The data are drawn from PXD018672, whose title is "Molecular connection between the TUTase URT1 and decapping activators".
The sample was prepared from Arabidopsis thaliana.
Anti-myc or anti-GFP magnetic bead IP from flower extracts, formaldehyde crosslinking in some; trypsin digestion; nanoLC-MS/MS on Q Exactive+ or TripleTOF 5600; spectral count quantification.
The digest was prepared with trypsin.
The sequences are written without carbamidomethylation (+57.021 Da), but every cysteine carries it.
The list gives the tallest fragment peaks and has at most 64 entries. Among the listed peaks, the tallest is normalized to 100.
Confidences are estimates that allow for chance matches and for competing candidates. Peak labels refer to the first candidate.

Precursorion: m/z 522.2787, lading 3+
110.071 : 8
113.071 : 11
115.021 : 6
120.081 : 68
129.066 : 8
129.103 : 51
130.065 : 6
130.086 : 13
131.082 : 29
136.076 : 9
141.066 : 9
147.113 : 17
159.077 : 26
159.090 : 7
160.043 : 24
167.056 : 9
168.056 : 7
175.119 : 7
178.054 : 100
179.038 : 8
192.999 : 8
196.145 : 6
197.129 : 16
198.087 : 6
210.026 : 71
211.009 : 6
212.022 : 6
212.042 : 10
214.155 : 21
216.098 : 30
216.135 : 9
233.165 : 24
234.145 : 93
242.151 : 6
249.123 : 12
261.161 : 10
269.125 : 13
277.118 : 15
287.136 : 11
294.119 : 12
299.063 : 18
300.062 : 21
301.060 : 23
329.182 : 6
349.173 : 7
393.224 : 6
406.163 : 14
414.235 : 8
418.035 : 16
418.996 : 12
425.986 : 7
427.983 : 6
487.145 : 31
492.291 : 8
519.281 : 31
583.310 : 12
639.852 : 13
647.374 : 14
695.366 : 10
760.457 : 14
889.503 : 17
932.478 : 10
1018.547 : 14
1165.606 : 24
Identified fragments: 120.081 imm F, 129.103 y1-18, 130.086 y1-17, 131.082 a2, 141.066 b2-18, 147.113 y1, 159.077 b2, 216.135 y2-18, 234.145 y2, 269.125 b3-18, 287.136 b3, 329.182 int. SQI, 349.173 y3, 406.163 int. FEE, 414.235 int. KGLD, 519.281 y5, 583.310 y10^2, 639.852 y11^2, 647.374 y6, 695.366 y12-17^2, 760.457 y7, 889.503 y8, 1018.547 y9, 1165.606 y10
Likeliest peptide: ASQIFEELKGLDSK, 99%
PTMs: none
Error: -0.1 ppm
Bonds covered: 11 of 13
From protein: Pentatricopeptide repeat-containing protein At3g60960, mitochondrial (At3g60960, Q9LEX6)